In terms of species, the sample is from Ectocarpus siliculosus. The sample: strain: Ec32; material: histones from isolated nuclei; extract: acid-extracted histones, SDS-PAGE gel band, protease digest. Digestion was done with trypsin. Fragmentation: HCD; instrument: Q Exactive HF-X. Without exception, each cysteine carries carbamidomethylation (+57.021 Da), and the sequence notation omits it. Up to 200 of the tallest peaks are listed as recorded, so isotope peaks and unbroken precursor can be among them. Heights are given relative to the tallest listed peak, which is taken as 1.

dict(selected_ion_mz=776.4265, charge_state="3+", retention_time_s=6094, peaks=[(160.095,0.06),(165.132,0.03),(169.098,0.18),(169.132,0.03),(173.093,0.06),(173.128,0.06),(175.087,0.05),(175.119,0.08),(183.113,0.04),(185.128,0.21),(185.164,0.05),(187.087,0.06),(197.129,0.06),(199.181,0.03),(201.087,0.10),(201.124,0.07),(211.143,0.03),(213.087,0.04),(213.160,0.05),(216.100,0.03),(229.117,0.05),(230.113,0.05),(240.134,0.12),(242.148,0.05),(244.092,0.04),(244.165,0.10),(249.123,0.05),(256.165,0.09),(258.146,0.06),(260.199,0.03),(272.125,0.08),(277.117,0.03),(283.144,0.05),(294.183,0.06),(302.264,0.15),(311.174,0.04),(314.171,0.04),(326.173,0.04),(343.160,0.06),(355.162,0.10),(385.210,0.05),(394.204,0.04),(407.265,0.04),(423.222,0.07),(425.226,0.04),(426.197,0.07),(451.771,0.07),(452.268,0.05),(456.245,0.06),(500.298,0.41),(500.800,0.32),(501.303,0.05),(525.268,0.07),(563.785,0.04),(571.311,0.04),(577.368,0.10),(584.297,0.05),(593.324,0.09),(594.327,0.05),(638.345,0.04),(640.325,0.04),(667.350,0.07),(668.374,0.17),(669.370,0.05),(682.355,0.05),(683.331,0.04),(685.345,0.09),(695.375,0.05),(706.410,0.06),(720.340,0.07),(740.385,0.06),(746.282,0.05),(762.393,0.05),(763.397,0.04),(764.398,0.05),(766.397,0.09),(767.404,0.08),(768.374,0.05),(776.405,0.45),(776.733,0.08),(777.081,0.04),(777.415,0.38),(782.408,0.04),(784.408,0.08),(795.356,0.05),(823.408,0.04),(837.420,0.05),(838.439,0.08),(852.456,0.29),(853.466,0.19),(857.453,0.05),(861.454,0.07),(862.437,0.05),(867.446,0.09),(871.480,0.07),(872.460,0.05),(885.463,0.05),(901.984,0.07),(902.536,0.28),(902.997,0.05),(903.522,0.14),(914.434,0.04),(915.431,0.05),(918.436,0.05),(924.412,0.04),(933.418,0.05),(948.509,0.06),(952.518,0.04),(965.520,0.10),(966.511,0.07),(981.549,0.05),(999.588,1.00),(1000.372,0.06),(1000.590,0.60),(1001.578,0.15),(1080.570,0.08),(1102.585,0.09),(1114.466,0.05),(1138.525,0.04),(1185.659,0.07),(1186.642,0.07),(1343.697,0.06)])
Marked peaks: 999.588 = y(9) | 1000.590 = y(9) M+1 | 500.298 = y(9)^2+ | 500.800 = y(9)^2+ M+1 | 902.536 = y(8) | 185.128 = b(2) | 577.368 = int. PPVLGI | 867.446 = b(10)-H2O | 685.345 = b(8) | 593.324 = y(5) | 766.397 = b(9)-H2O | 256.165 = b(3) | 272.125 = int. AEA | 767.404 = b(9)-H2O M+1 | 784.408 = b(9) | 451.771 = y(8)^2+ | 667.350 = b(8)-H2O | 966.511 = b(11)-H2O | 1185.659 = y(10) | 423.222 = y(3) | 294.183 = int. PPV | 706.410 = y(6) | 258.146 = y(2)-H2O | 456.245 = b(5) | 594.327 = y(5) M+1 | 501.303 = y(9)^2+ M+2 | 230.113 = int. GAT | 385.210 = b(4) | 452.268 = y(8)^2+ M+1 | 885.463 = b(10) | 584.297 = b(7) | 314.171 = int. LAE | 407.265 = int. PPVL
Potential peptides:
#1 ALAEAGATVTVGTWPPVLGIFEK (near certain)
Formula: C109H171N25O31
Monoisotopic mass: 2326.2573 Da
Mass error: +0.2 ppm
Share of listed intensity explained: 42%
Bonds covered: 14 of 22
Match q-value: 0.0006
Source protein: Enoyl-(Acyl carrier protein) reductase (Esi_0036_0144, D8LLF7)
Observed mass: 2326.258 Da
Stretches of unproven order: A1-L2, G6-A7, V11-T13, P16-V17, G19-I20, F21-K23